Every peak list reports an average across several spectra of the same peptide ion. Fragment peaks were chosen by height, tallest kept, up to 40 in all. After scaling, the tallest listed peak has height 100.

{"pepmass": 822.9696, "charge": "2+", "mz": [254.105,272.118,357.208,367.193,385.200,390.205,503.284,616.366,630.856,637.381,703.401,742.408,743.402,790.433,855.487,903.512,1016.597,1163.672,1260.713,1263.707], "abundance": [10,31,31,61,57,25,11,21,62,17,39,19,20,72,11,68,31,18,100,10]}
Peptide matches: {"SPSLPFLLSSLLQSR": "99%"}
Mods: none; Matched intensity: 94%; Order not fixed by the main ion series: S1-S3, Q13-R15
Assignments:
b3-H2O: 254.105
b3: 272.118
a4: 357.208
b4-H2O: 367.193
b4: 385.200
y3: 390.205
y4: 503.284
y5: 616.366
y11(2+): 630.856
y6: 703.401
b7: 742.408
y7: 790.433
b8: 855.487
y8: 903.512
y9: 1016.597
y10: 1163.672
y11: 1260.713

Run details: The sample comes from Zea mays. Fragmentation was done with CID.